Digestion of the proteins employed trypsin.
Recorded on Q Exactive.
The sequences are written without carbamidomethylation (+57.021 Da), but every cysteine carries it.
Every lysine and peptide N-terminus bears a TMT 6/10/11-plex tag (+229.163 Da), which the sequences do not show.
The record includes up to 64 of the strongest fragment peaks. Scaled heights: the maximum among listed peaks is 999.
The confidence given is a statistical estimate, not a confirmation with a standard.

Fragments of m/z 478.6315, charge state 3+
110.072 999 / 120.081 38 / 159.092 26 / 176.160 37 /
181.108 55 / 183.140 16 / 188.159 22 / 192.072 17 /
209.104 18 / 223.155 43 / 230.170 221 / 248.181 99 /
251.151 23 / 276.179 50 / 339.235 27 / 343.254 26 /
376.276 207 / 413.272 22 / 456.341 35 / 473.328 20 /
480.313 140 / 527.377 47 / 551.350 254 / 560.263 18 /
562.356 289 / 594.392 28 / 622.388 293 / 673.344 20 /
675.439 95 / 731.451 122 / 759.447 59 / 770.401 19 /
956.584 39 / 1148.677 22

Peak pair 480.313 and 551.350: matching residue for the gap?
Gap 71.037: alanine (A), residue mass 71.037.

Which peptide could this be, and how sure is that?
HLAAHLWK
Match probability: 0.98
Alternative assignments: none

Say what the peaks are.
  110.07 imm(H)
  622.39 b4
  562.36 y2
  551.35 b3
  230.17 tag ion
  376.28 y1
  480.31 b2
  731.45 a5
  675.44 y3
  759.45 b5
  181.11 internal-AH-CO
  276.18 b3²⁺
  223.16 internal-HL-CO
  594.39 a4
  339.24 a1
  159.09 imm(W)
  251.15 internal-HL
  209.10 internal-AH

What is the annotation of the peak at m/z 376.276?
At m/z 376.276: y1, corresponding to the last residue (K), charge 1+.

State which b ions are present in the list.
b2, b3, b4 and b5.